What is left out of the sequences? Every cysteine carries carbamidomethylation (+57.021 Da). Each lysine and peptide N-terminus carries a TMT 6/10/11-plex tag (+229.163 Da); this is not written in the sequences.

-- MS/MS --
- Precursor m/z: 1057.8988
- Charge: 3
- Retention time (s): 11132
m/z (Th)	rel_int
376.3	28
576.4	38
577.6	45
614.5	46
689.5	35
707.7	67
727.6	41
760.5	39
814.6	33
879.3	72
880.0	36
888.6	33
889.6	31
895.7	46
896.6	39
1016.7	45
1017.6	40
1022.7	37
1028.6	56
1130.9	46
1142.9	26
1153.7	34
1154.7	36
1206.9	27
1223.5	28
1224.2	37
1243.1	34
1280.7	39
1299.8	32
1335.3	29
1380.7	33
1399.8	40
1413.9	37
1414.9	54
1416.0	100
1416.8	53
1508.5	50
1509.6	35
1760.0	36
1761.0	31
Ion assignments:
376.3  y1
576.4  y3
689.5  y4
760.5  y5
888.6  y6
1016.7  y7
1153.7  y8
577.6  y8(2+)
1413.9  y10
879.3  y13(2+)
1223.5  y19(2+)
614.5  b4
727.6  b5
814.6  b6
880.0  b14(2+)
1142.9  b18(2+)
1206.9  b19(2+)
895.7  b7-H2O
Peptide: LATVISVWNSDTQNPYHQQALAEK (confidence 0.99)
Mods: only the fixed ones
Theoretical neutral mass: 3170.6766 Da
Error: -0.6 ppm
Intensity explained: 42%
Bond coverage: 12 of 23
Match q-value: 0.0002
Protein: Gem-associated protein 4 (GEMIN4, P57678)
Location: 269-292
Observed mass: 3170.675 Da

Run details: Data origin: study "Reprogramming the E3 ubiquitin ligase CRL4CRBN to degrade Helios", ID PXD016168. This one is from Homo sapiens. Experimental condition: run type: fraction series; strain: Jurkat; material: cells; health: T-cell acute lymphoblastic leukemia cell line; time: 4 hours; tmt channels: vehicle (DMSO) x3, ALV1 1 µM, ALV2 1 µM; fraction: 24. Protein digestion was performed with trypsin. MS2 spectra: CID, acquired on Orbitrap Fusion Lumos. MS2 resolution: low (0.5 m/z tolerance).